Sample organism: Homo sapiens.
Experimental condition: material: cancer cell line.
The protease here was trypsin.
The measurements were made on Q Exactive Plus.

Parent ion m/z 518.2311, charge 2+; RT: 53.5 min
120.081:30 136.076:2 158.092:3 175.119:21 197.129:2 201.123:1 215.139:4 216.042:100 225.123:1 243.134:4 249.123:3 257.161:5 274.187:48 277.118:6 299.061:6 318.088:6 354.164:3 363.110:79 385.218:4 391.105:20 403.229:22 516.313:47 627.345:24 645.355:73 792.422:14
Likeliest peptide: Y[Phospho]FELEVR (firm, 99%)
Modified residues: phosphorylation on Y1
Formula: C45H67N10O16P
Intensity explained: 97%
Cleavages seen: 6 of 6
Protein match: Protein scribble homolog (SCRIB, Q14160)
Position in protein: 1360-1366
Protein's organism: Homo sapiens
Neutral mass: 1034.448 Da
Annotation:
120.081 30 immonium F
136.076 2 immonium Y
158.092 3 y1-NH3+
175.119 21 y1+
197.129 2 ?
201.123 1 ?
215.139 4 int(EL-CO)
216.042 100 a1+
225.123 1 int(EL-H2O)
243.134 4 int(EL)
249.123 3 int(FE-CO)
257.161 5 y2-NH3+
274.187 48 y2+
277.118 6 int(FE)
299.061 6 ?
318.088 6 ?
354.164 3 ?
363.110 79 a2+
385.218 4 y3-H2O+
391.105 20 b2+
403.229 22 y3+
516.313 47 y4+
627.345 24 y5-H2O+
645.355 73 y5+
792.422 14 y6+